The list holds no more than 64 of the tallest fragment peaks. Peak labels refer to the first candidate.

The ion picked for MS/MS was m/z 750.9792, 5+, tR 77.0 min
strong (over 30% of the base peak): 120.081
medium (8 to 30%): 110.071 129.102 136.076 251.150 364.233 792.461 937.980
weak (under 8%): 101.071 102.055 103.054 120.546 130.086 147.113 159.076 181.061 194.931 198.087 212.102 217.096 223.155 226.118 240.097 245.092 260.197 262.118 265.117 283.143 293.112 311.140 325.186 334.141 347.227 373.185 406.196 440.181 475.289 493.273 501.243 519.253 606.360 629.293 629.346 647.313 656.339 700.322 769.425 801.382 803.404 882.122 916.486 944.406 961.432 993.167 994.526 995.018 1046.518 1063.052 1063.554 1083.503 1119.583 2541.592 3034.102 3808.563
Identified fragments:
mz,ion
147.113,y1 +K
260.197,y2 +L
347.227,y3 +S
475.289,y4 +Q
792.461,y7 +GFI
937.980,y16++
994.526,y17++ +L
1063.052,y18++ +H
1119.583,y19++ +L
262.118,b2 +FN
519.253,b4 +KE
647.313,b5 +Q
961.432,b8 +QN[+0.9840]A
129.102,y1-H2O
130.086,y1-NH3
245.092,b2-NH3
373.185,b3-NH3
501.243,b4-H2O
629.293,b5-H2O
944.406,b8-NH3
212.102,int. PN
223.155,int. LH-CO
251.150,int. LH
265.117,int. YE-CO
283.143,int. FY-CO
293.112,int. YE
311.140,int. FY
325.186,int. LPN
334.141,int. N[+0.9840]AF
364.233,int. ILH
406.196,int. YEI
440.181,int. FYE
493.273,int. EILH
101.071,immonium Q
102.055,immonium E
110.071,immonium H
120.081,immonium F
136.076,immonium Y
1063.554,y18++ M+1
Sequence: FNKEQQN[+0.9840]AFYEILHLPNLTEEQRN[+0.9840]GFIQSLK
Confidence in the match: 45%
Other contenders: FNKEQQ[+0.9840]NAFYEILHLPNLTEEQRN[+0.9840]GFIQSLK, 35%
The doubt is over which residue is modified.

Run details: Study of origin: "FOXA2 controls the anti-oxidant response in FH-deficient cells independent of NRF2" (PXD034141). The material is from Mus musculus. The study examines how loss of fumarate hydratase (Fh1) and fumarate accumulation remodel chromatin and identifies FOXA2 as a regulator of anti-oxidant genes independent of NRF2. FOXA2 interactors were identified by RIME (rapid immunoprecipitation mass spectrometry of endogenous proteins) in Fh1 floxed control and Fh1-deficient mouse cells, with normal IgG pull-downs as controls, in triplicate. Conditions of this sample: strain: Fh1-/- clone 1 cell line; material: cells; genotype: Fh1 knockout; treatment: normal IgG pull-down; time: 48 hours culture; extract: RIME immunoprecipitation, on-bead tryptic digest. Cleaved with trypsin. Instrument: Q Exactive HF (fragmentation by HCD).